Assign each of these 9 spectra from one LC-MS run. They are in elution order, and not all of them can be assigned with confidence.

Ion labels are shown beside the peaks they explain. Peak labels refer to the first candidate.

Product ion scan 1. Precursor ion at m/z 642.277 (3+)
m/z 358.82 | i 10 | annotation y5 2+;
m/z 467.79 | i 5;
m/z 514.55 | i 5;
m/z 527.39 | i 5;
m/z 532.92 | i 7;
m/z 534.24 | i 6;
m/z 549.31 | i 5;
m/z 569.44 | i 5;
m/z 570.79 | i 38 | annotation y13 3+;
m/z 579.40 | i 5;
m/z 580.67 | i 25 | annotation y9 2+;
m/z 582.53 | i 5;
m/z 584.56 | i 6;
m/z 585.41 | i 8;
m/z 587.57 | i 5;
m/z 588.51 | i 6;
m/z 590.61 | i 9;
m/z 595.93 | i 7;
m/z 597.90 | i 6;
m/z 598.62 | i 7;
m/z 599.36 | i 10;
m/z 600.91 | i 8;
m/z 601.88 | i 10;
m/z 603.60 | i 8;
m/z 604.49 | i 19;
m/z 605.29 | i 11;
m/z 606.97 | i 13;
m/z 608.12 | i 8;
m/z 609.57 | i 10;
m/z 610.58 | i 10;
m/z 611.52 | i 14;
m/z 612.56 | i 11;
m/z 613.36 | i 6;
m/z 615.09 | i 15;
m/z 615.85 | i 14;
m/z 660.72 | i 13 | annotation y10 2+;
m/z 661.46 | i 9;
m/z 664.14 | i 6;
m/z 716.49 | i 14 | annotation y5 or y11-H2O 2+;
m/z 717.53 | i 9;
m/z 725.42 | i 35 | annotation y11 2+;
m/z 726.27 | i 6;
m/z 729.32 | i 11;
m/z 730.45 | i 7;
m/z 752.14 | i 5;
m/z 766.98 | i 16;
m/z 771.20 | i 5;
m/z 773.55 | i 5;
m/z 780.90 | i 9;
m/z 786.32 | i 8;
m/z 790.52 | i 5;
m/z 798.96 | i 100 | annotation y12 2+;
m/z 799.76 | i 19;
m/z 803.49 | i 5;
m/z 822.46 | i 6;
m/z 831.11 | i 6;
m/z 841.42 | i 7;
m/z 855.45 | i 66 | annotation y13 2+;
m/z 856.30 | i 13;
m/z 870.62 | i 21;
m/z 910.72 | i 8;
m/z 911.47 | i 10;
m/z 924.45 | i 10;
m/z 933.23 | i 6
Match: NTIM[Oxidation]EC[Carbamidomethyl]QVC[Carbamidomethyl]GFHEQR
Estimated confidence: very strong, 99%
Intensity explained: 39%
Bond coverage: 6 of 14
Taxon: Homo sapiens
Stretches of unproven order: N1-T2, Q7-G10, F11-R15

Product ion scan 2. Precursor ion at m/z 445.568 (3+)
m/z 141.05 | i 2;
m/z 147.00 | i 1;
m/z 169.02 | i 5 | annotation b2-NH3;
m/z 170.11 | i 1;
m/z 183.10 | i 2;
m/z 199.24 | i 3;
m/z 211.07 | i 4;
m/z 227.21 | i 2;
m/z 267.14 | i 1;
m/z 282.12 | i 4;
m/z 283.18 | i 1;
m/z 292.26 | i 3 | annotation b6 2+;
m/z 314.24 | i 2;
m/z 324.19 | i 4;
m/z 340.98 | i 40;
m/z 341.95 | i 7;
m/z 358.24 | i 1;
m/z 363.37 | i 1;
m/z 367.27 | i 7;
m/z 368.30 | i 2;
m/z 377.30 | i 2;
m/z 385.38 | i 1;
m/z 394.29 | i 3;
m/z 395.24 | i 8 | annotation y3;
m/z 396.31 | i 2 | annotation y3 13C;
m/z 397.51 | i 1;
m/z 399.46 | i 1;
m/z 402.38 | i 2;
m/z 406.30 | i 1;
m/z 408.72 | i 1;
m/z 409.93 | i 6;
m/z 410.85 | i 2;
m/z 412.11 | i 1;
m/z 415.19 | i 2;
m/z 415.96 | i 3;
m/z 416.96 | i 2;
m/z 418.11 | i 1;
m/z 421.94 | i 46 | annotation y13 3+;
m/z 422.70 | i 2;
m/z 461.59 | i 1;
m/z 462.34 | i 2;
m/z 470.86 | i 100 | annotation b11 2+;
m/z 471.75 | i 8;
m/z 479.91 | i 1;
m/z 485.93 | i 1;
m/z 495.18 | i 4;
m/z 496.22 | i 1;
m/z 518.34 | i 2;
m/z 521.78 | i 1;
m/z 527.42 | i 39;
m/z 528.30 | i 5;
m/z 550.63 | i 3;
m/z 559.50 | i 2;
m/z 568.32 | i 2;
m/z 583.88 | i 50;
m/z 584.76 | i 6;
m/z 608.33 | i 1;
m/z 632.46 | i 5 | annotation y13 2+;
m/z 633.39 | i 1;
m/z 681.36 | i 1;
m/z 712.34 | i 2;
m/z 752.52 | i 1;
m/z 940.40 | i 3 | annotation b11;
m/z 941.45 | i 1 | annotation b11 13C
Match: ANPSRGGGGVSFTK
Estimated confidence: very weak, 35%

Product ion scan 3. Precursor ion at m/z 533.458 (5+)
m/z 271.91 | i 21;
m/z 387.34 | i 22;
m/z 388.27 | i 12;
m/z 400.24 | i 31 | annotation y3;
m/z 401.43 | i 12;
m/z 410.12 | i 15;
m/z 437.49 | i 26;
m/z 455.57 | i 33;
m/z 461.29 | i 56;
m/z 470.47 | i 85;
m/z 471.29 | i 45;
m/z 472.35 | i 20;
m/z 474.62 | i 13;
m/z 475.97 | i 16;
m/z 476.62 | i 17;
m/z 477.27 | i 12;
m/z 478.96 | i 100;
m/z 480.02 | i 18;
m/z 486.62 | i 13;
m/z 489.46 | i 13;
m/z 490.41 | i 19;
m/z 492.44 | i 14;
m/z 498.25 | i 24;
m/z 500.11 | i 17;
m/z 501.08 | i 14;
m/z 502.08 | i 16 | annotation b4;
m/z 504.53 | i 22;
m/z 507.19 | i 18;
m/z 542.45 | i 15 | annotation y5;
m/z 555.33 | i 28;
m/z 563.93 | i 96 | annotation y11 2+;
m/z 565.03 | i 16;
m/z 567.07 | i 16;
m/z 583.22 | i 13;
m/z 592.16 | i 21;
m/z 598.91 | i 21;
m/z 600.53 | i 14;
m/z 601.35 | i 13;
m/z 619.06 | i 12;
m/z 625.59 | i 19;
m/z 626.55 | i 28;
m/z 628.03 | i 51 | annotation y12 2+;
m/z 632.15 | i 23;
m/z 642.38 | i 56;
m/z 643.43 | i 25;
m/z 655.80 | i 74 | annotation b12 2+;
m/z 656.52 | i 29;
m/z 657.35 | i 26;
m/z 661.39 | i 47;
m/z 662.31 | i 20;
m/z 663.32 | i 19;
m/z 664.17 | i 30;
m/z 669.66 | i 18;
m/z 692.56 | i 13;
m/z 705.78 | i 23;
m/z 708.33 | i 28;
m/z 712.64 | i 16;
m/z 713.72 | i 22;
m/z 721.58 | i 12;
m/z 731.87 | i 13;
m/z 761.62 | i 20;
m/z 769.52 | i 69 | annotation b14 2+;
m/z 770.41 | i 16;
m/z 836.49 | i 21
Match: RDDDGALHAAC[Carbamidomethyl]QVQPSATLDAAQPR
Estimated confidence: very strong, 99%
Intensity explained: 21%
Bond coverage: 6 of 24
Taxon: Homo sapiens
Stretches of unproven order: R1-D4, G5-Q12, P15-D20, Q23-R25

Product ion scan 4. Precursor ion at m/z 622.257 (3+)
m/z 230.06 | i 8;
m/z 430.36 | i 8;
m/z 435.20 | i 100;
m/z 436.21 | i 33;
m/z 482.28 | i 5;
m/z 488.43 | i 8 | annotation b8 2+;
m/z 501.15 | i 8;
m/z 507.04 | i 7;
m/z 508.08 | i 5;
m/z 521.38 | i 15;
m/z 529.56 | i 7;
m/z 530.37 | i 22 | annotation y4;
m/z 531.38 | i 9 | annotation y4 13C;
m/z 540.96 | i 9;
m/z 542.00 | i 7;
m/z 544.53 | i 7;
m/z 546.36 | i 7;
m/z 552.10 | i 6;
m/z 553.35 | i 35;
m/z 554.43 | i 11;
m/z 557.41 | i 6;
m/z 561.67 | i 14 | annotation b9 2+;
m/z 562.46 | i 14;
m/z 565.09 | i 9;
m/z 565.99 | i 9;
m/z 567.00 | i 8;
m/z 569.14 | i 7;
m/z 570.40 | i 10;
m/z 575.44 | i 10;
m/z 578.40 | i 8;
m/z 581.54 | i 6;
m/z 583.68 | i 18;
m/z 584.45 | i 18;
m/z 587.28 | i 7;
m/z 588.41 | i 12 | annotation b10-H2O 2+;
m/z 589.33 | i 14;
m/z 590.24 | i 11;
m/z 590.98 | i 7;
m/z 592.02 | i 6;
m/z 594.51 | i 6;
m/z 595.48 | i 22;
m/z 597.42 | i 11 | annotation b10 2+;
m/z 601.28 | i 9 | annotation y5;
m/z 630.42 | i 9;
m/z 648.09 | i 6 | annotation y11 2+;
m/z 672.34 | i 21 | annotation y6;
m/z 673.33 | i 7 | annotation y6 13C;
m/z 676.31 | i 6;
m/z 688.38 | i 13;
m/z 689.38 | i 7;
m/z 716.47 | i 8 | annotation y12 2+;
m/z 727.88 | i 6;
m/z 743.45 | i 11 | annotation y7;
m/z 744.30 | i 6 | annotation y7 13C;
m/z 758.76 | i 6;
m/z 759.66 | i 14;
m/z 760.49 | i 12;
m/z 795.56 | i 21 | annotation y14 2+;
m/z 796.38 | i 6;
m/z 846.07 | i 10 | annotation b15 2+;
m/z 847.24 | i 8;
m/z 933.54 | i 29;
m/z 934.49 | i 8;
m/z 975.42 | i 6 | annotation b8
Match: DC[Carbamidomethyl]ASHFEQM[Oxidation]AAASMHR
Estimated confidence: very strong, 99%
Intensity explained: 23%
Bond coverage: 9 of 15
Taxon: Homo sapiens
Stretches of unproven order: D1-C2, A3-S4, F6-Q8, S13-H15

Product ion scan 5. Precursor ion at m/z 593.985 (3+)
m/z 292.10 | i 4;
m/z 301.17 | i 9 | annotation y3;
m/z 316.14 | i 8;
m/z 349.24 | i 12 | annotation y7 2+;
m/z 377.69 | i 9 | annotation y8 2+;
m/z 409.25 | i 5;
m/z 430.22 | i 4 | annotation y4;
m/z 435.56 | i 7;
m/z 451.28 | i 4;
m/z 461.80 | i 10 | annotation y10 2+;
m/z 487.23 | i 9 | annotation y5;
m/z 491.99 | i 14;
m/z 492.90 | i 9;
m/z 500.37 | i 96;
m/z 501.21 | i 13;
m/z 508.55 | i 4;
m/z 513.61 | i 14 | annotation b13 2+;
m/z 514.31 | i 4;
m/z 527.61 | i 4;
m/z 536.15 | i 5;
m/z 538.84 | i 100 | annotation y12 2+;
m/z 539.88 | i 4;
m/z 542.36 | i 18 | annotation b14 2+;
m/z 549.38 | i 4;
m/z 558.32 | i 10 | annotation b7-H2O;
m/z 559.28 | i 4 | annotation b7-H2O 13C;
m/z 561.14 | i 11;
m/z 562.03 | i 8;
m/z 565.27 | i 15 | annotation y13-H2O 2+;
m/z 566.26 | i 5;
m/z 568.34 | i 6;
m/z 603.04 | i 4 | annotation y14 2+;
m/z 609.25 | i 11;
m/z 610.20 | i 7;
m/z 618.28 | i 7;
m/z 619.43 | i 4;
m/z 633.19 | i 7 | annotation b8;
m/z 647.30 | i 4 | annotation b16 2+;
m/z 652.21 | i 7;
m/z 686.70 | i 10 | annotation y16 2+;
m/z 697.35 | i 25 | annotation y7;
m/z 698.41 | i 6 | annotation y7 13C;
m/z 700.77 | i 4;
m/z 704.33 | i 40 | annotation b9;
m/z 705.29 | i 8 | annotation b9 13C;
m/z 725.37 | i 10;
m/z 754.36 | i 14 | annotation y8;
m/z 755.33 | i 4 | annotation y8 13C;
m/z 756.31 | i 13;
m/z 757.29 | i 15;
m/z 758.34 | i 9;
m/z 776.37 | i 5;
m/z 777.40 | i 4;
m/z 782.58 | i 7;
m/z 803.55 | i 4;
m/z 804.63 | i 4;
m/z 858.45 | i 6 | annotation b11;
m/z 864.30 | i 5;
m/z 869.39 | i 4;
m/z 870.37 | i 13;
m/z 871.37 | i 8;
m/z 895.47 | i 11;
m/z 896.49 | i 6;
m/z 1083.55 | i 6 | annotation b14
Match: VGPPGPAGAPGPAGPLGEPGK
Estimated confidence: very strong, 99%
Intensity explained: 48%
Bond coverage: 10 of 20
Taxon: Homo sapiens
Stretches of unproven order: V1-G5, P6-A7, P10-G11, P12-A13, P15-L16, P19-K21

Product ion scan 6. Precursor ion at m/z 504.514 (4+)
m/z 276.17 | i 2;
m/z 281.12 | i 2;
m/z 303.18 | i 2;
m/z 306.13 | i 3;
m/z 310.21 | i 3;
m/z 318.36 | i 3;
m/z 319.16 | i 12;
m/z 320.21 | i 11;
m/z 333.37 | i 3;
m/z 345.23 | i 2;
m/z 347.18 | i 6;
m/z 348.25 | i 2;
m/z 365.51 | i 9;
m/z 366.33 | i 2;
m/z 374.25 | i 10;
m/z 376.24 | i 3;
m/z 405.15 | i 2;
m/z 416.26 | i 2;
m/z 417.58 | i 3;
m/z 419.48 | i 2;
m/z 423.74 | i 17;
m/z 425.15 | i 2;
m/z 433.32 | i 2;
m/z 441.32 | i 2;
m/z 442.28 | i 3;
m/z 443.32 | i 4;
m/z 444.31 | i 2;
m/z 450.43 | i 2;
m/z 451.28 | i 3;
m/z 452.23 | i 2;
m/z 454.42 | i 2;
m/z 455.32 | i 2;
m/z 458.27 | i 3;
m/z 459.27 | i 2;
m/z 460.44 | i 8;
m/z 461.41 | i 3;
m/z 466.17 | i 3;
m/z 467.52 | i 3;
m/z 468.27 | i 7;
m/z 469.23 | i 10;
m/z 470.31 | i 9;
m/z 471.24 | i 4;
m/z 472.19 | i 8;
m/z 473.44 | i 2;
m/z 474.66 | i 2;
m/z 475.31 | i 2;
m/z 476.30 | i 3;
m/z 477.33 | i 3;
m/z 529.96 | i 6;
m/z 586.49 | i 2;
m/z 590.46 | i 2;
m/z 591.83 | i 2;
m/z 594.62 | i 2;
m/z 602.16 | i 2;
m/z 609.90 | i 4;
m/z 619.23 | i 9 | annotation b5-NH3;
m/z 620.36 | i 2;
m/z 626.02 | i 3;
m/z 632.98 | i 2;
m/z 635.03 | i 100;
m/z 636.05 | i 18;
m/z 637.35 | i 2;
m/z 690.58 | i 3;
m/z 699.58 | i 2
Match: VNQFFKTMLASKSAEEGK
Estimated confidence: strong, 90%
Intensity explained: 2%
Bond coverage: 0 of 17
Taxon: Homo sapiens
Stretches of unproven order: V1-K18

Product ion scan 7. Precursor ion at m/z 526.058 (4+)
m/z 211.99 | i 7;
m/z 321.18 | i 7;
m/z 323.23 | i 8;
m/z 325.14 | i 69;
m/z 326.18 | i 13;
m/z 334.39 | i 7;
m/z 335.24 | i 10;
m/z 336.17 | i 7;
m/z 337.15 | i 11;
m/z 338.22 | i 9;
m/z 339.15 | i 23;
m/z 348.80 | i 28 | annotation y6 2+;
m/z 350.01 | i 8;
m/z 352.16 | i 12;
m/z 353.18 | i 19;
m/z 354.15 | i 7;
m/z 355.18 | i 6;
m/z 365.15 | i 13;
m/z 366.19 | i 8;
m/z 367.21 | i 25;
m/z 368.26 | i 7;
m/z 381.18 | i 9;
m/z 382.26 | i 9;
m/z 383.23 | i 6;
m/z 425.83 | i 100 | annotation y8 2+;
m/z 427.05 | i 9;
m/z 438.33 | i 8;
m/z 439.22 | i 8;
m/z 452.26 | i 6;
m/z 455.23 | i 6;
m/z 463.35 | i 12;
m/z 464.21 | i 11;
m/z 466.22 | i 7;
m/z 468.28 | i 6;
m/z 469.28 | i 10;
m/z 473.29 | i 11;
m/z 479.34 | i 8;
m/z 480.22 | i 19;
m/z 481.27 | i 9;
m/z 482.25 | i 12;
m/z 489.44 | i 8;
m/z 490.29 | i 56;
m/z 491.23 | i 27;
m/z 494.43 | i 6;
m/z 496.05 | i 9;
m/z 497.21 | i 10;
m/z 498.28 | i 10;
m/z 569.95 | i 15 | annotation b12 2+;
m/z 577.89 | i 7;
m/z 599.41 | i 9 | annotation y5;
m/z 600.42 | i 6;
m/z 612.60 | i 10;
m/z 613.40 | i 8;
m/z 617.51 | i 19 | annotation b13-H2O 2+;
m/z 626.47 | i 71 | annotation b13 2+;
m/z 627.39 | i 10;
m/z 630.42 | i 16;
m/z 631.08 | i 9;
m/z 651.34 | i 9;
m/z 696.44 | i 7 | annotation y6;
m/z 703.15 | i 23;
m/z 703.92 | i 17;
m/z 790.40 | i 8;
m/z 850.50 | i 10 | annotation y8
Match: VLLTRPGEGGTGLPGPPLITR
Estimated confidence: strong, 90%
Intensity explained: 27%
Bond coverage: 4 of 20
Taxon: Homo sapiens
Stretches of unproven order: V1-G12, P14-G15, P17-R21

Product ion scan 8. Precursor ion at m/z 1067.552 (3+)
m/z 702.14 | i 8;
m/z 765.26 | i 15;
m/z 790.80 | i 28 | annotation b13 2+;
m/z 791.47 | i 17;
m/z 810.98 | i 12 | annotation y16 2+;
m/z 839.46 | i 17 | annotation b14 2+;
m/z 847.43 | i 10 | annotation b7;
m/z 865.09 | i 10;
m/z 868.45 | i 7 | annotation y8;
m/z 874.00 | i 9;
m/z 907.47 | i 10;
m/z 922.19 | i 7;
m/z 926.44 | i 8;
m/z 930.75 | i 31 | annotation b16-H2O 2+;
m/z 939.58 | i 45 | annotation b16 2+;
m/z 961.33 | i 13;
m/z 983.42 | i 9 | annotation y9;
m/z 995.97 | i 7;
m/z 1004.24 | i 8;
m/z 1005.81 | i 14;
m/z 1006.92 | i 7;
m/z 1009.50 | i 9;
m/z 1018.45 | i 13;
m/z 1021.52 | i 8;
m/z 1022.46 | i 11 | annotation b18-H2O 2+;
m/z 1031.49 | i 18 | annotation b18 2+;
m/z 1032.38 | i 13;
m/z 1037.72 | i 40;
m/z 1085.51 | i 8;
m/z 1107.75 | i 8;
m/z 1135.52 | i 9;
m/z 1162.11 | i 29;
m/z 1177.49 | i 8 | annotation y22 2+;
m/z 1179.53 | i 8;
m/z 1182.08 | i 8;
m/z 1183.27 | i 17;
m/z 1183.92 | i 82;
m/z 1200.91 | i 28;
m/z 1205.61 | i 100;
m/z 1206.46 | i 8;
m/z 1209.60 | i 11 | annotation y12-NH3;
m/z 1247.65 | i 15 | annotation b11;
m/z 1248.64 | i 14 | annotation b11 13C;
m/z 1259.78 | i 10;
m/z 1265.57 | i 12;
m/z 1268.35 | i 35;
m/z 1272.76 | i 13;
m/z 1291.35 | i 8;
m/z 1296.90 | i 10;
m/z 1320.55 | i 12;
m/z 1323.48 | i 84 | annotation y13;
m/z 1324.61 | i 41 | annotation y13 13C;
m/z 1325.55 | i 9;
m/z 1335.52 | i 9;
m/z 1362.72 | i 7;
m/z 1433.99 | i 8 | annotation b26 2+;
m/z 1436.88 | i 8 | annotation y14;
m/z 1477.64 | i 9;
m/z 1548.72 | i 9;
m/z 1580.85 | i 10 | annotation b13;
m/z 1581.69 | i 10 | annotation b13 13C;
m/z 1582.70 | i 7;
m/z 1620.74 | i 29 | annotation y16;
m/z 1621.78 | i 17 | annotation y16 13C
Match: KLEPELHLISSFWPSLPSGVDAAYEVTSK
Estimated confidence: strong, 90%
Intensity explained: 40%
Bond coverage: 10 of 28
Taxon: Homo sapiens
Stretches of unproven order: K1-H7, L8-S11, F12-W13, P17-S18, G19-V20, A22-V26, T27-K29

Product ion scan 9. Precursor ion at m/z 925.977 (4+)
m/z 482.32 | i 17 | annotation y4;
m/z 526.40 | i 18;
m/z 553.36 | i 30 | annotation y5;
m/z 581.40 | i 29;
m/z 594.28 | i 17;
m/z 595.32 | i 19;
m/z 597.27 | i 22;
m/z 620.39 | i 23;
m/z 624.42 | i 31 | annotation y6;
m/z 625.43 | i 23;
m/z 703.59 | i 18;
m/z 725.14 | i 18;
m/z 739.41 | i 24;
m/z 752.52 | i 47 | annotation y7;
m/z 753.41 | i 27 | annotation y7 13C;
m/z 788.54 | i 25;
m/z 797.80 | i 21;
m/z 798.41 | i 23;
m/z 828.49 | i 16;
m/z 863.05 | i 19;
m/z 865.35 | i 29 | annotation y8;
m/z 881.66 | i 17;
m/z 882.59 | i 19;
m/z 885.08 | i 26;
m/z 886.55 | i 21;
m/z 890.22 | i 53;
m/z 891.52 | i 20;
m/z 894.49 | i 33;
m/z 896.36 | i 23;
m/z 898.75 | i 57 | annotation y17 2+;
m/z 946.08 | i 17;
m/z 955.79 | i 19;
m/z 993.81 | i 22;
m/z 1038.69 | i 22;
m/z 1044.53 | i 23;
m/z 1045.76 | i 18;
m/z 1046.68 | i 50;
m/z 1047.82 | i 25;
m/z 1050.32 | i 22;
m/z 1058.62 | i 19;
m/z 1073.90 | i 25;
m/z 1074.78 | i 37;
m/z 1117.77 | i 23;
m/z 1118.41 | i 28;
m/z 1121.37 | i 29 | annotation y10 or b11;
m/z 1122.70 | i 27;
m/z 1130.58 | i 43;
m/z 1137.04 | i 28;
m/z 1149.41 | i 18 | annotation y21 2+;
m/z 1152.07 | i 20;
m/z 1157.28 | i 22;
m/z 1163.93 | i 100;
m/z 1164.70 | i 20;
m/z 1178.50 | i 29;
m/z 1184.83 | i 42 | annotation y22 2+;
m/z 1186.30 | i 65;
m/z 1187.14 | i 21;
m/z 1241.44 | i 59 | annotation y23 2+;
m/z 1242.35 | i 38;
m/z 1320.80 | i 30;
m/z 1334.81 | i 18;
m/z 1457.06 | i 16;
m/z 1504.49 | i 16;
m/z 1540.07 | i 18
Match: NVVFSPYGVASVLAM[Oxidation]LQLTTGGETQQQIQAAMGFK
Estimated confidence: strong, 90%
Intensity explained: 22%
Bond coverage: 9 of 34
Taxon: Homo sapiens
Stretches of unproven order: N1-V12, M15-L18, T19-Q27, M32-K35

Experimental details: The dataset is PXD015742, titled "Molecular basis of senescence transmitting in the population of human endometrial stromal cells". Sample: Homo sapiens. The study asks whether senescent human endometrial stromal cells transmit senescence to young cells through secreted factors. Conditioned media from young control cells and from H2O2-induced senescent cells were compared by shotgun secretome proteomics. The sample: strain: endometrial stromal cells from menstrual blood; material: conditioned medium (secretome); treatment: sublethal H2O2 oxidative stress (senescent); time: 7 days after oxidative stress; medium: serum-free DMEM/F12, 16 h conditioning. The enzyme used for digestion was trypsin. Measurements were performed with LTQ Orbitrap Velos as the instrument. The fragment scans are low resolution (about ±0.5 m/z).